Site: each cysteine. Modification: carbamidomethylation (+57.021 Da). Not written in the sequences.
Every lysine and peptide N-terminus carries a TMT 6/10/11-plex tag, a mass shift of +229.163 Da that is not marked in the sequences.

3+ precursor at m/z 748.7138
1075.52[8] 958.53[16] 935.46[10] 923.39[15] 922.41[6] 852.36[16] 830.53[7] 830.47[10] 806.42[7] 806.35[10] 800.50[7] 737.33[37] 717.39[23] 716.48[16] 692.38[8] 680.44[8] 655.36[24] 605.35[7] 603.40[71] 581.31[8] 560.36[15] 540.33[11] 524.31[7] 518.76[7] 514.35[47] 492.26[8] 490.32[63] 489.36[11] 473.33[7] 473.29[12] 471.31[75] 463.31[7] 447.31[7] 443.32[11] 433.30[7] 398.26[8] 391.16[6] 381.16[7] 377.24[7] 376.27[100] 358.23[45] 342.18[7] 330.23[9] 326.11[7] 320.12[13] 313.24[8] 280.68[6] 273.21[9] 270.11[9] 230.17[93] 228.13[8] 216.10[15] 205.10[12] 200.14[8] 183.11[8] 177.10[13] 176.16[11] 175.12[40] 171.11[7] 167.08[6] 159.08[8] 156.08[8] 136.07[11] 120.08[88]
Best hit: DFLSNEAS[Phospho]LGAIGTSLPSR
Confidence: 90%
PTMs: phosphorylation on S8; Calculated mass: 2243.1038 Da; Share of listed intensity explained: 28%; Taxon: Homo sapiens; Neutral mass: 2243.120 Da; Residues the ladder does not order: D1-F2, A7-L9, G10-A11, G13-S18
Identified fragments:
m/z 120.08: imm. F
m/z 175.12: y1
m/z 228.13: y4-NH3++
m/z 230.17: whole tag
m/z 342.18: y3-NH3
m/z 492.26: b2
m/z 605.35: b3
m/z 692.38: b4
m/z 717.39: y7
m/z 806.42: b5
m/z 830.47: y8
m/z 935.46: b6
m/z 958.53: y10
m/z 1075.52: b8-H3PO4

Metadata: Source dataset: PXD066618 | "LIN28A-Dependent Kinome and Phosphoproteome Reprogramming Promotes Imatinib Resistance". Sample source (organism): Homo sapiens. Experimental condition: material: cells; medium: IMDM with GlutaMAX and 10% fetal bovine serum; extract: pSer/pThr phosphopeptides (Ti4+-IMAC). The protease here was trypsin. Run on Q Exactive Plus, fragmented with HCD.